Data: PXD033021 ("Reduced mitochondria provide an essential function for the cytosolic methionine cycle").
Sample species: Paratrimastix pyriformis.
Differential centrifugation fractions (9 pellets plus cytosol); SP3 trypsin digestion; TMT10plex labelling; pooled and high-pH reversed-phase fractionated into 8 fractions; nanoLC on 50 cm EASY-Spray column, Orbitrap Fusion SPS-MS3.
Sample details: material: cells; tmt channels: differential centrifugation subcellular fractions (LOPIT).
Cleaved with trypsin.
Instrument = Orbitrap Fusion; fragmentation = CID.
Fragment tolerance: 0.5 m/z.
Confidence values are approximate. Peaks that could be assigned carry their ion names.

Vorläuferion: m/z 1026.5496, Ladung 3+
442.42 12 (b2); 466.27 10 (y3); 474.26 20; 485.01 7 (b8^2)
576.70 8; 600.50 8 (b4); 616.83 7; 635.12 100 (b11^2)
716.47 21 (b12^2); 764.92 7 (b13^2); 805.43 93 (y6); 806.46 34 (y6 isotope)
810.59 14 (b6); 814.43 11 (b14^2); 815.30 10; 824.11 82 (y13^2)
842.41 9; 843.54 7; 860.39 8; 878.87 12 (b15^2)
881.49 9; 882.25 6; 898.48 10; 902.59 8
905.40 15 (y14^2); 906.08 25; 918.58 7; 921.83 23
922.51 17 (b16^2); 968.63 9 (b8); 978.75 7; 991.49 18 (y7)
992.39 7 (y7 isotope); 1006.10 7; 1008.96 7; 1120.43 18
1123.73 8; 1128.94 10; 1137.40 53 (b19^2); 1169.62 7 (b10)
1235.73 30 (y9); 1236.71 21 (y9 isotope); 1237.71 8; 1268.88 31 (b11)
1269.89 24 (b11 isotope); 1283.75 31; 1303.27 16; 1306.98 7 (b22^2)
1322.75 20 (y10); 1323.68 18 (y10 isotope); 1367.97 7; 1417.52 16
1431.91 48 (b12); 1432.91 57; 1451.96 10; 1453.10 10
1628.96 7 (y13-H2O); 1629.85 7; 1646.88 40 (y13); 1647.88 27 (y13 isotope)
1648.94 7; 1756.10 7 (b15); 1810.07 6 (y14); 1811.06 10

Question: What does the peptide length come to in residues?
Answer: 25 residues in total.

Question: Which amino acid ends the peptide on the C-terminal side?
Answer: Residue: arginine (R).

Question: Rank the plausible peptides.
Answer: (+229.16)-LVTGPLASSNVYPVQSPFWPELYQR
P(correct): 0.99

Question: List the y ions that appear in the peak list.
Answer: y3, y6, y7, y9, y10, y13 and y14.

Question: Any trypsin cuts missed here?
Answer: None present.

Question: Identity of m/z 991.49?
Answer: The signal at m/z 991.49 is annotated y7: the last 7 residues (WPELYQR), charge 1+.